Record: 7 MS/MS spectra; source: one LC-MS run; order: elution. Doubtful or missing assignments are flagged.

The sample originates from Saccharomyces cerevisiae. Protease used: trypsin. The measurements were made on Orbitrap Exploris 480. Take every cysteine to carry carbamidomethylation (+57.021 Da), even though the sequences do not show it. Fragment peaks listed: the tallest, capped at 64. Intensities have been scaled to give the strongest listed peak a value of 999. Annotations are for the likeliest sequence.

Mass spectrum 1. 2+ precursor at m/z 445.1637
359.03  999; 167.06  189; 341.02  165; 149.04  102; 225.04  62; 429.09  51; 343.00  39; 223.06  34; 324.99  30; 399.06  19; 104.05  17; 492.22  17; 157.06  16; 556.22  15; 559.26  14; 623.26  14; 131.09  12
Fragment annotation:
ion	m/z
y4+	556.22
y4-CH4SO+	492.22
imm(M)	104.05
Proposed peptide: SDMSM(ox)M(ox)R
How sure: 50%
Observed mass: 888.313 Da

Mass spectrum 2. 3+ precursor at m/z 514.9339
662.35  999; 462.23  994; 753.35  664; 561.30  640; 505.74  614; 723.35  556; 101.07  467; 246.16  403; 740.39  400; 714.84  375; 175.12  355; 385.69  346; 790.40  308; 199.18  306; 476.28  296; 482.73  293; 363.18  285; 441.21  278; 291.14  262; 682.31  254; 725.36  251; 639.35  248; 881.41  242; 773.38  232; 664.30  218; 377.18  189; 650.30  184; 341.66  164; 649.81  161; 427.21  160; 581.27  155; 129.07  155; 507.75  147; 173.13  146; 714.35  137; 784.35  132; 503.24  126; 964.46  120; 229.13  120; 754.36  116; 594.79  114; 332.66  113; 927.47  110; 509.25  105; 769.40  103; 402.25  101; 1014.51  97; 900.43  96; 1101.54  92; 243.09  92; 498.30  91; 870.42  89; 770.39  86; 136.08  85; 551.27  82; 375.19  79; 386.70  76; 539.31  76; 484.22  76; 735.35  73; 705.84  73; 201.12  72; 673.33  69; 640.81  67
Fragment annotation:
ion	m/z
y1+ +R	175.12
y3+ +NI	402.25
y4+ +H	539.31
y6+ +ET	769.40
y8+ +GT	927.47
y9+ +S	1014.51
y9++	507.75
y10+ +S	1101.54
y10++	551.27
y11++ +S	594.79
y7-NH3++	427.21
y12-H2O++	649.81
y12-NH3++	650.30
a2+	199.18
p-NH3+++	509.25
imm(Q)	101.07
Proposed peptide: IIQSSSGTETHNIR
How sure: 99%
Formula: C63H107N21O24; Calculated mass: 1541.7798 Da; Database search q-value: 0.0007; From protein: ATPase synthesis protein 25, mitochondrial (ATP25, Q03153); Protein's organism: Saccharomyces cerevisiae; Observed mass: 1541.780 Da

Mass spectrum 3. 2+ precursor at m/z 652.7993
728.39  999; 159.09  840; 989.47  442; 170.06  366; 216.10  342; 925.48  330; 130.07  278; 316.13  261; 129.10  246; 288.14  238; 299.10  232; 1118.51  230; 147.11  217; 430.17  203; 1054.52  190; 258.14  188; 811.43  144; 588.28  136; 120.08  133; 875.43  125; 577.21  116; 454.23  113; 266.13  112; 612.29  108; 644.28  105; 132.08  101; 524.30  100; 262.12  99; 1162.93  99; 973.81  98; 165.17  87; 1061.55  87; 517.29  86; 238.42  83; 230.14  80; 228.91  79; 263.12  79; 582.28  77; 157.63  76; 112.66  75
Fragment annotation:
ion	m/z
y1+ +K	147.11
y6+	728.39
y7+ +M(ox)	875.43
y8+ +N	989.47
y9+ +E	1118.51
b2+ +WE	316.13
b3+ +N	430.17
b4+ +M(ox)	577.21
y1-H2O+	129.10
y2-NH3+	258.14
y7-CH4SO+	811.43
y8-CH4SO+	925.48
y9-CH4SO+	1054.52
a2+	288.14
internal-PNLE	454.23
imm(W)	159.09
Proposed peptide: WENM(ox)PNLEQK
How sure: 99%
Formula: C56H85N15O19S; Calculated mass: 1303.5867 Da; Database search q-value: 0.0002; From protein: Cytochrome c oxidase subunit 5B, mitochondrial (COX5B, P00425); Protein's organism: Saccharomyces cerevisiae; Observed mass: 1303.584 Da

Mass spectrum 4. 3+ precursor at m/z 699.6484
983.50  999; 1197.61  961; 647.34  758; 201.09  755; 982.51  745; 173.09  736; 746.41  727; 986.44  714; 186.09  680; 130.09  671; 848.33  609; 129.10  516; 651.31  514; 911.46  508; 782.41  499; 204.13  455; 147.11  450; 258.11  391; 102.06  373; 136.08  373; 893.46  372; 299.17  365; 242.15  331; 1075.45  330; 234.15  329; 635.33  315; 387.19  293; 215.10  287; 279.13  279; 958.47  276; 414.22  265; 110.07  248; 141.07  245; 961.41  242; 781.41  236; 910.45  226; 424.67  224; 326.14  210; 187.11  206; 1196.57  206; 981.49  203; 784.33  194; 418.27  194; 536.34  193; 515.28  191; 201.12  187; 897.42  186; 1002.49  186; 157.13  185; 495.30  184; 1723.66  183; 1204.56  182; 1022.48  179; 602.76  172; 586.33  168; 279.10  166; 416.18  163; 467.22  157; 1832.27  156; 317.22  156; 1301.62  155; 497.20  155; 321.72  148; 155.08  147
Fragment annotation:
ion	m/z
y1+ +K	147.11
y2+ +G	204.13
y3+ +L	317.22
y4+ +T	418.27
y6+ +ND	647.34
y7+ +V	746.41
y8+ +M(ox)	893.46
y9+ +E	1022.48
b3+ +LYH	414.22
b7+	848.33
b7++	424.67
b8+ +L	961.41
b9+ +N	1075.45
b10++ +E	602.76
y1-H2O+	129.10
y1-NH3+	130.09
y2-NH3+	187.11
y4-NH3++	201.12
y5-H2O+	515.28
b7-CH4SO+	784.33
b8-CH4SO+	897.42
internal-DTLG	387.19
imm(E)	102.06
imm(H)	110.07
imm(Y)	136.08
Proposed peptide: LYHM(ox)GDDLNEM(ox)VNDTLGK
How sure: 99%
Formula: C87H137N23O33S2; Calculated mass: 2095.9191 Da; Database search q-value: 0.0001; From protein: Pentamidine resistance factor, mitochondrial (PNT1, P38969); Protein's organism: Saccharomyces cerevisiae; Observed mass: 2095.923 Da

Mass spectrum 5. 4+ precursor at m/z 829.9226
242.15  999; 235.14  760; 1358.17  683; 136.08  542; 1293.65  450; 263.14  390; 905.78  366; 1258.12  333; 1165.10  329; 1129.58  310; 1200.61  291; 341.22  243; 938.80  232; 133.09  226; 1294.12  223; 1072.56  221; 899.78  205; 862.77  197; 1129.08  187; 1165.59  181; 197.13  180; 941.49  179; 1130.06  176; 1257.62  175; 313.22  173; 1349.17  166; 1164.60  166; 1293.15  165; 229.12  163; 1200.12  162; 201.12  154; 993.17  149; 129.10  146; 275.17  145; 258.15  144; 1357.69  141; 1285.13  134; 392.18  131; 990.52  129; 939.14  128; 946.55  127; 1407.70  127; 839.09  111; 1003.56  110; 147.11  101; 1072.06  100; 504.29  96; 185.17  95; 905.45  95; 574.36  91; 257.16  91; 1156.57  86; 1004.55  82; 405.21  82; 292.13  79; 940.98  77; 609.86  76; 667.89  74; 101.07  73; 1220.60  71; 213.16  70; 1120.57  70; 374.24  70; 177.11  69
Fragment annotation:
ion	m/z
y1+ +K	147.11
y2+ +Q	275.17
y3+ +V	374.24
y5+ +SL	574.36
y9+	946.55
y12++ +GSK	609.86
y17++	940.98
y18++ +V	990.52
y19++ +Y	1072.06
y20++ +N	1129.08
y21++ +A	1164.60
y22++ +A	1200.12
y23++ +D	1257.62
y24++ +A	1293.15
y25++ +E	1357.69
y25+++	905.45
b3+ +GAL	242.15
b4+ +V	341.22
b5+ +Y	504.29
y1-H2O+	129.10
y2-H2O+	257.16
y2-NH3+	258.15
y20-NH3++	1120.57
y25-NH3++	1349.17
b12-H2O+	1156.57
a2+	101.07
a4+	313.22
internal-YVE	392.18
imm(Y)	136.08
y19++ iso1	1072.56
y20++ iso1	1129.58
y21++ iso1	1165.10
y23++ iso1	1258.12
y24++ iso1	1293.65
Proposed peptide: GALVYVEADAANYVFERDDGSKGTTLSLVQK
How sure: 99%
Formula: C146H230N38O50; Calculated mass: 3315.6623 Da; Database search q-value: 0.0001; From protein: Single-stranded DNA-binding protein RIM1, mitochondrial (RIM1, P32445); Protein's organism: Saccharomyces cerevisiae; Observed mass: 3315.661 Da

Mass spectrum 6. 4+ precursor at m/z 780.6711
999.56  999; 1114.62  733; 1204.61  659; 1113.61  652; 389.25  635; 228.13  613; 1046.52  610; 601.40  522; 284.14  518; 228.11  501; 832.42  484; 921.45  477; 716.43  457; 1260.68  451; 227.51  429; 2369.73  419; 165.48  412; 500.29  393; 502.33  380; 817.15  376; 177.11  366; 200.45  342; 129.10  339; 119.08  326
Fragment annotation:
ion	m/z
y3+ +LTR	389.25
y4+ +I	502.33
y5+ +V	601.40
y6+ +D	716.43
y8+ +PW	999.56
y8++	500.29
y9+ +N	1113.61
b11-H2O+	1046.52
internal-GLG	228.13
y9+ iso1	1114.62
Proposed peptide: DGPALHLTASTISGLGVAVVM(ox)NPWDVILTR
How sure: 60%
Observed mass: 3118.655 Da

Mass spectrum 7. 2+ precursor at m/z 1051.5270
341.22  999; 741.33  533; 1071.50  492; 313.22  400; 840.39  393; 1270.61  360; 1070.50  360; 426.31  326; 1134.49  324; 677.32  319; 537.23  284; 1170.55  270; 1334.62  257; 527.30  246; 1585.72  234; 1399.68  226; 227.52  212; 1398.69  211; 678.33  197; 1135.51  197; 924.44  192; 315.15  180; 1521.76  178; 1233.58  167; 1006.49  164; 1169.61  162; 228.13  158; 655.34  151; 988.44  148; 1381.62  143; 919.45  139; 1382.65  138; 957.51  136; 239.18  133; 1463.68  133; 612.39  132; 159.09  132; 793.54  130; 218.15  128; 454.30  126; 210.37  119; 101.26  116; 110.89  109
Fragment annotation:
ion	m/z
y2+ +AK	218.15
y5+ +GDM(ox)	537.23
y7+ +GF	741.33
y8+ +V	840.39
y10+ +FM(ox)	1134.49
y11+ +V	1233.58
y12+ +T	1334.62
b4+	341.22
b5+ +I	454.30
y10-CH4SO+	1070.50
y12-CH4SO+	1270.61
a4+	313.22
a5+	426.31
internal-GLG	228.13
imm(W)	159.09
Proposed peptide: IGLGIWQTVFM(ox)VGFGDM(ox)AK
How sure: 99%
Formula: C97H148N22O26S2; Calculated mass: 2101.0377 Da; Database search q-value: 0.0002; From protein: Citrate/oxoglutarate carrier protein (YHM2, Q04013); Protein's organism: Saccharomyces cerevisiae; Observed mass: 2101.039 Da